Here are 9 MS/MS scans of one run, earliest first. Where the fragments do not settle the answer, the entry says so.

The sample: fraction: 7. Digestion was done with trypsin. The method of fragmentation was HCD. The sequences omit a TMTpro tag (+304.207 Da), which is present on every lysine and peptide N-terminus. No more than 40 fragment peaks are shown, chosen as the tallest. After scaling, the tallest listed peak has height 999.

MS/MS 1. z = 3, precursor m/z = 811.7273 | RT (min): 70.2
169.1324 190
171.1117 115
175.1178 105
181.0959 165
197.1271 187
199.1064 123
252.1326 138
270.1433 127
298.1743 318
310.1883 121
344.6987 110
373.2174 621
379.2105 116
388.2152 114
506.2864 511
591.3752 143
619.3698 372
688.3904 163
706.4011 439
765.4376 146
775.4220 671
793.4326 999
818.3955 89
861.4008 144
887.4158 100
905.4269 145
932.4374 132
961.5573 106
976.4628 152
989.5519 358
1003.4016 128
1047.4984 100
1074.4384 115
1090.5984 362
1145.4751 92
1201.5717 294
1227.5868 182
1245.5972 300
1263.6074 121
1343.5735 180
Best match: SNISSPVTPTAASSSSTT[Phospho]PTR
Match confidence: 50%
Other possibilities: SNISSPVTPTAASSSS[Phospho]TTPTR - 15%; SNISSPVTPTAASSS[Phospho]STTPTR - 15%; SNISSPVTPTAASSSST[Phospho]TPTR - 10%
The site of the modification is ambiguous.
Assigned peaks, assuming the first: 175.1178 (y1 +R), 373.2174 (y3 +PT), 1003.4016 (y9), 1074.4384 (y10 +A), 1145.4751 (y11 +A), 1343.5735 (y13 +PT), 506.2864 (b2 +SN), 619.3698 (b3 +I), 706.4011 (b4 +S), 793.4326 (b5 +S), 989.5519 (b7 +PV), 1090.5984 (b8 +T), 818.3955 (y8-H3PO4), 905.4269 (y9-H3PO4), 976.4628 (y10-H3PO4), 1047.4984 (y11-H3PO4), 1245.5972 (y13-H3PO4), 688.3904 (b4-H2O), 775.4220 (b5-H2O), 591.3752 (a3), 765.4376 (a5), 961.5573 (a7), 169.1324 (int(PV-CO)), 171.1117 (int(TP-CO)), 181.0959 (int(TP-H2O)), 197.1271 (int(PV)), 199.1064 (int(TP)), 252.1326 (int(PTA-H2O)), 270.1433 (int(PTA)), 298.1743 (int(PVT))

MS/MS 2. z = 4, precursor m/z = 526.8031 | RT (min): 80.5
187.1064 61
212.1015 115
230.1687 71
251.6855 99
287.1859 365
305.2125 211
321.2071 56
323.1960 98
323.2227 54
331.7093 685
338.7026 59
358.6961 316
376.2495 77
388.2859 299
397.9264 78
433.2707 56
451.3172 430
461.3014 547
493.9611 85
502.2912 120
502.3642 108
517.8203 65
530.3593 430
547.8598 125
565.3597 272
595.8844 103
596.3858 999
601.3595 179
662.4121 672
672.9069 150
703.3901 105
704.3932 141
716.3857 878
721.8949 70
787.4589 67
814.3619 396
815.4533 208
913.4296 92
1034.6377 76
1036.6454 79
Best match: AGS[Phospho]VDVPKPNK
Match confidence: 98%
Other possibilities: none found
Mods: phosphorylation on S3; Mass error: -3.7 ppm; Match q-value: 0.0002
Assigned peaks: 451.3172 (y1 +K), 565.3597 (y2 +N), 662.4121 (y3 +P), 331.7093 (y3++), 547.8598 (y4++ +K), 596.3858 (y5++ +P), 397.9264 (y5+++), 376.2495 (b1 +A), 433.2707 (b2 +G), 814.3619 (b5 +S[Phospho]VD), 913.4296 (b6 +V), 721.8949 (b8++ +PK), 323.1960 (y3-NH3++), 502.2912 (b3-H3PO4), 601.3595 (b4-H3PO4), 716.3857 (b5-H3PO4), 815.4533 (b6-H3PO4), 672.9069 (b8-H3PO4++), 212.1015 (int(PN)), 502.3642 (int(PK-CO)), 530.3593 (int(PK)), 305.2125 (intact tag)

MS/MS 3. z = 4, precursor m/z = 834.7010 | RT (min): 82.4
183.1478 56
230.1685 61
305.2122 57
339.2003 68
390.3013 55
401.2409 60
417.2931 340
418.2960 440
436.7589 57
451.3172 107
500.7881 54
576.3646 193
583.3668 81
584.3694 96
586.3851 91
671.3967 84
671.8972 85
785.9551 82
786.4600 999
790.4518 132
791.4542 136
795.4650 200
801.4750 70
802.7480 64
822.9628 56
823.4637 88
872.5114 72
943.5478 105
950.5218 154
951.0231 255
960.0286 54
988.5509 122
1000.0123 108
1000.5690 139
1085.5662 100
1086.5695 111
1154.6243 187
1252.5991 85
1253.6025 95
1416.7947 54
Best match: GLTPGAAAGPLQPSAPHS[Phospho]PRPQQGQVK
Match confidence: 80%
Other possibilities: something unlisted - 20%
Assigned peaks: 451.3172 (y1 +K), 671.3967 (y9++), 576.3646 (b3 +GLT), 801.4750 (b6 +PGA), 872.5114 (b7 +A), 943.5478 (b8 +A), 1000.5690 (b9 +G), 822.9628 (y12-H3PO4++), 950.5218 (y15-H3PO4++), 305.2122 (intact tag), 671.8972 (y9++ M+1), 823.4637 (y12-H3PO4++ M+1), 951.0231 (y15-H3PO4++ M+1)

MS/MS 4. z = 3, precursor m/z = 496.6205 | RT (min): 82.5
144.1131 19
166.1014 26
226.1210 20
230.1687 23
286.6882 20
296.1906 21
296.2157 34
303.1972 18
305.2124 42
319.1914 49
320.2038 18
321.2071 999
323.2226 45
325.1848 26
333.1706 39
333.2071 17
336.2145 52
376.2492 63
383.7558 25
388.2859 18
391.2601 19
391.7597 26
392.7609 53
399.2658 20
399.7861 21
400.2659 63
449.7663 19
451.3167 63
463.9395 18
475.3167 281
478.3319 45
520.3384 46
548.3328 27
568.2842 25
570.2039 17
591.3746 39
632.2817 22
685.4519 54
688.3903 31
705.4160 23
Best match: AVPLNAS[Phospho]K
Match confidence: 98%
Other possibilities: none found
Mods: phosphorylation on S7; Mass error: -0.6 ppm; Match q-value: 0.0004
Assigned peaks: 451.3167 (y1 +K), 376.2492 (b1 +A), 475.3167 (b2 +V), 685.4519 (b4 +PL), 520.3384 (y2-H3PO4), 591.3746 (y3-H3PO4), 296.1906 (y3-H3PO4++), 705.4160 (y4-H3PO4), 325.1848 (int(PLN)), 305.2124 (intact tag)

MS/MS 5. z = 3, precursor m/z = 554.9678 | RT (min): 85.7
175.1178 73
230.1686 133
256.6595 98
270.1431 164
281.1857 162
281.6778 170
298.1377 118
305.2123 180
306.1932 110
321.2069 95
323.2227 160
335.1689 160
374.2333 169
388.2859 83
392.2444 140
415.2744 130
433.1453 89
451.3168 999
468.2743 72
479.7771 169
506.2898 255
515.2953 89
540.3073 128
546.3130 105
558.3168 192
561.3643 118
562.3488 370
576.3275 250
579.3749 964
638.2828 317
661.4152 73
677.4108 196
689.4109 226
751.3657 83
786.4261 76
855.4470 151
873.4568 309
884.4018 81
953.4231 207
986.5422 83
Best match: unknown

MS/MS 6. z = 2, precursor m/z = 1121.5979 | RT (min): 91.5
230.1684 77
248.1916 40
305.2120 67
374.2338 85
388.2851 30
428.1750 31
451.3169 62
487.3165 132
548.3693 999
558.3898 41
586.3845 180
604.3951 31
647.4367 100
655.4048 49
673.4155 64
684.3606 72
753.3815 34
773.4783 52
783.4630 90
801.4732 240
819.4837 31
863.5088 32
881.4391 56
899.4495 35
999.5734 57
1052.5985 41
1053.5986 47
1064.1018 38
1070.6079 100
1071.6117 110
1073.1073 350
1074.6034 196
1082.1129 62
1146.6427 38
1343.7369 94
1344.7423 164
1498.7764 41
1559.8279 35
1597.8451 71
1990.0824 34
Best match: S[Phospho]LVSQPTAPNSEVPK
Match confidence: 99%
Other possibilities: none found
Mods: phosphorylation on S1; Mass error: -4.0 ppm; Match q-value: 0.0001
Assigned peaks: 451.3169 (y1 +K), 548.3693 (y2 +P), 647.4367 (y3 +V), 863.5088 (y5 +SE), 1074.6034 (y7 +PN), 1343.7369 (y10 +PTA), 684.3606 (b3 +S[Phospho]LV), 899.4495 (b5 +SQ), 487.3165 (b2-H3PO4), 586.3845 (b3-H3PO4), 673.4155 (b4-H3PO4), 753.3815 (b4-H2O), 801.4732 (b5-H3PO4), 881.4391 (b5-H2O), 999.5734 (b7-H3PO4), 1070.6079 (b8-H3PO4), 428.1750 (int(PNSE)), 305.2120 (intact tag), 1071.6117 (b8-H3PO4 M+1)

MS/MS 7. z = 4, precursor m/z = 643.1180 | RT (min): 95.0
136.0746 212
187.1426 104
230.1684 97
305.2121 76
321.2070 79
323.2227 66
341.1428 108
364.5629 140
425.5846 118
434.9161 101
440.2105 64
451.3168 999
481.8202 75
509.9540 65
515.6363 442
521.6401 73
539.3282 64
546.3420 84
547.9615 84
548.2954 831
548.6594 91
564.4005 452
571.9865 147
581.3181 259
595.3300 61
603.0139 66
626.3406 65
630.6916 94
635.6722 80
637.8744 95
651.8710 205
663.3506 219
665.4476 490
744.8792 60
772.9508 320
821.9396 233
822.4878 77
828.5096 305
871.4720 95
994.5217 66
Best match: RKS[Phospho]ELPQDVYTIK
Match confidence: 98%
Other possibilities: none found
Mods: phosphorylation on S3; Mass error: -2.7 ppm; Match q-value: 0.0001
Assigned peaks: 451.3168 (y1 +K), 564.4005 (y2 +I), 665.4476 (y3 +T), 828.5096 (y4 +Y), 595.3300 (b4++), 651.8710 (b5++ +L), 434.9161 (b5+++), 509.9540 (b7+++ +PQ), 821.9396 (b8++ +D), 548.2954 (b8+++), 871.4720 (b9++ +V), 581.3181 (b9+++), 635.6722 (b10+++ +Y), 481.8202 (b3-H3PO4++), 546.3420 (b4-H3PO4++), 772.9508 (b8-H3PO4++), 822.4878 (b9-H3PO4++), 994.5217 (b11-H2O++), 341.1428 (int(PQD)), 440.2105 (int(PQDV)), 136.0746 (immonium Y), 305.2121 (intact tag)

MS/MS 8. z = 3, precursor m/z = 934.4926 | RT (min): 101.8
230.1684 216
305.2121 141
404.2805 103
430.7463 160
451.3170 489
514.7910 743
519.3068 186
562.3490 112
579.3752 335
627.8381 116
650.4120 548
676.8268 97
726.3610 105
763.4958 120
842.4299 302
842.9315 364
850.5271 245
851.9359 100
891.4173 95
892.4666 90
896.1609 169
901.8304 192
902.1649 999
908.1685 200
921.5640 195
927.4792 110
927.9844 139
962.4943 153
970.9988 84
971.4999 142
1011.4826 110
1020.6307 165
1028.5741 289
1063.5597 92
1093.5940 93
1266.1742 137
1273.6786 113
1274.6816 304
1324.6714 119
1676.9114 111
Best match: VDNARVS[Phospho]PEVGSADVASIAQK
Match confidence: 98%
Other possibilities: none found
Mods: phosphorylation on S7; Mass error: -2.1 ppm; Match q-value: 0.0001
Assigned peaks: 451.3170 (y1 +K), 579.3752 (y2 +Q), 650.4120 (y3 +A), 763.4958 (y4 +I), 850.5271 (y5 +S), 921.5640 (y6 +A), 1020.6307 (y7 +V), 971.4999 (y16++), 404.2805 (b1 +V), 519.3068 (b2 +D), 430.7463 (b5++ +NAR), 676.8268 (b9++), 726.3610 (b10++ +V), 891.4173 (b14++), 562.3490 (y2-NH3), 962.4943 (y16-H2O++), 1028.5741 (b7-H3PO4), 514.7910 (b7-H3PO4++), 627.8381 (b9-H3PO4++), 842.4299 (b14-H3PO4++), 927.4792 (b16-H3PO4++), 970.9988 (b17-H3PO4++), 901.8304 (precursor-H3PO4+++), 305.2121 (intact tag), 842.9315 (b14-H3PO4++ M+1), 927.9844 (b16-H3PO4++ M+1)

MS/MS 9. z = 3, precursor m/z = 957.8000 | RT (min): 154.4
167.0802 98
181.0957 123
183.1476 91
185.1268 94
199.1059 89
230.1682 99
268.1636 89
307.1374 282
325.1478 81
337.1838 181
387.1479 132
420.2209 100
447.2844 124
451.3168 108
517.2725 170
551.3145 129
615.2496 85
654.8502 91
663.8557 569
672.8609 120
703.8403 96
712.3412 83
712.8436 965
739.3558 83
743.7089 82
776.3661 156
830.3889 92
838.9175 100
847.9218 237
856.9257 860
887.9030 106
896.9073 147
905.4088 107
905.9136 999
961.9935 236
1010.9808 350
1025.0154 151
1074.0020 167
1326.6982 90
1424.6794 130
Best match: KSS[Phospho]SSSGDPSSDPLGS[Phospho]PTLLAL
Match confidence: 20%
Other possibilities: KS[Phospho]SSSSGDPSSDPLGS[Phospho]PTLLAL - 15%; KSSS[Phospho]SSGDPSSDPLGS[Phospho]PTLLAL - 5%; KSSSS[Phospho]SGDPSSDPLGS[Phospho]PTLLAL - 5%; something unlisted - 55%
The site of the modification is ambiguous.
Assigned peaks, assuming the first: 1424.6794 (b8), 712.8436 (b8++), 905.9136 (b12++), 1010.9808 (b14++ +PL), 185.1268 (y2-H2O), 447.2844 (b3-H3PO4++), 1326.6982 (b8-H3PO4), 663.8557 (b8-H3PO4++), 703.8403 (b8-H2O++), 856.9257 (b12-H3PO4++), 896.9073 (b12-H2O++), 961.9935 (b14-H3PO4++), 1074.0020 (b16-H3PO4++), 181.0957 (int(PT-H2O)), 199.1059 (int(PT)), 268.1636 (int(PLG)), 387.1479 (int(DPSS))